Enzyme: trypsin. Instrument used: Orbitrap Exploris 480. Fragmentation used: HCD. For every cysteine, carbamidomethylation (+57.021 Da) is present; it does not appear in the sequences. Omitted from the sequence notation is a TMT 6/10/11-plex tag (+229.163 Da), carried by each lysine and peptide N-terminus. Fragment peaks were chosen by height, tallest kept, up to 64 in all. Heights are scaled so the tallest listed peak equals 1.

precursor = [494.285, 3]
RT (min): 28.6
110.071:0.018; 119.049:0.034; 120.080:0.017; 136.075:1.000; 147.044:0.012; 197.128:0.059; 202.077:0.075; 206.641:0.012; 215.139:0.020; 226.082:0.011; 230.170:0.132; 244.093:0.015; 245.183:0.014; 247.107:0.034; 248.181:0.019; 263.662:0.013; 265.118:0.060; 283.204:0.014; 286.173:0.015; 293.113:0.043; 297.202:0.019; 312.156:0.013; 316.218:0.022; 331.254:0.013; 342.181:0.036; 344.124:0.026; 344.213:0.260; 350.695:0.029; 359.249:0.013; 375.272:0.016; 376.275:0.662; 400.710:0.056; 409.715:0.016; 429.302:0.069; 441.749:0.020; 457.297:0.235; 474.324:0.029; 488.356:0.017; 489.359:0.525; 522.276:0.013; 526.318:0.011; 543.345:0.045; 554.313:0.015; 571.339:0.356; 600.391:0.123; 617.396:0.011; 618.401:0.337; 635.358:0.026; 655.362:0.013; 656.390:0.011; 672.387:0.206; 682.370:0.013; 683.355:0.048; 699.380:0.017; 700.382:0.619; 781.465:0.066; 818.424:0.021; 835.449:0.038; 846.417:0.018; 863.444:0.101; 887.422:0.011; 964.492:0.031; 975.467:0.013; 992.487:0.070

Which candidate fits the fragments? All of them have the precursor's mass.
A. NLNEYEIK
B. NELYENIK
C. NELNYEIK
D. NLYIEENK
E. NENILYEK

Answer: A, NLNEYEIK. Count the b and y ions that match: 11 for A, 5 for B, 9 for C, 3 for D and 4 for E.

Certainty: very high, 99%
Marked peaks: 136.075 is imm(Y), 376.275 is y(1), 700.382 is b(4), 489.359 is y(2), 571.339 is b(3), 618.401 is y(3), 344.213 is b(1), 457.297 is b(2), 672.387 is a(4), 230.170 is intact tag, 600.391 is y(3)-H2O, 863.444 is b(5), 992.487 is b(6), 429.302 is a(2), 781.465 is y(4), 265.118 is internal-EY-CO, 683.355 is b(4)-NH3, 543.345 is a(3), 293.113 is internal-EY, 835.449 is a(5), 964.492 is a(6), 316.218 is a(1), 846.417 is b(5)-NH3, 244.093 is internal-NE, 554.313 is b(3)-NH3, 245.183 is y(2)^2, 975.467 is b(6)-NH3, 359.249 is y(1)-NH3, 682.370 is b(4)-H2O, 226.082 is internal-NE-H2O